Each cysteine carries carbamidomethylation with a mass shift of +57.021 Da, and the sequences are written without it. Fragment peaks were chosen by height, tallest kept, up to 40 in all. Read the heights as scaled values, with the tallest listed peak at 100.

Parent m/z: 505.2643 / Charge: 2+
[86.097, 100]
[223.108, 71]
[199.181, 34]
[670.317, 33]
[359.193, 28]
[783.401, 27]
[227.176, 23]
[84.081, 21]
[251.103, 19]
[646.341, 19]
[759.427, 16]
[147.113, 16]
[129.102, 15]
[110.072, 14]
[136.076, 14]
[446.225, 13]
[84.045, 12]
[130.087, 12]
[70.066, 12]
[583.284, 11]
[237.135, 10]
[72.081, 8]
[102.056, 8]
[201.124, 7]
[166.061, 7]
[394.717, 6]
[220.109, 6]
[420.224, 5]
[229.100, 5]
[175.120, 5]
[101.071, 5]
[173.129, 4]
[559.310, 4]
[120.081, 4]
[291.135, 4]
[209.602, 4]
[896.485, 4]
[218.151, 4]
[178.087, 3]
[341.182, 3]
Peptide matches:
1) SYLSLSPDK [secure]
PTMs: none
Molecular formula: C45H72N10O16
Matched intensity: 61%
Bond coverage: 6 of 8
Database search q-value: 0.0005
Order taken from the database: S1-Y2, P7-D8
Annotation: 70.066 imm P, 84.081 imm K-17, 86.097 imm L/I, 129.102 y1-18, 130.087 y1-17, 136.076 imm Y, 147.113 y1, 173.129 internal LS-28, 201.124 internal LS, 223.108 a2, 251.103 b2, 341.182 y3-18, 359.193 y3, 446.225 y4, 559.310 y5, 646.341 y6, 759.427 y7

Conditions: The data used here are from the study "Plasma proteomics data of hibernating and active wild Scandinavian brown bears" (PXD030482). Source species: Ursus arctos arctos. Experimental condition: material: blood plasma (EDTA); extract: 50K MWCO filter permeate. Enzymatic digestion was performed using trypsin. Instrument used: Q Exactive HF. Fragmentation used: HCD.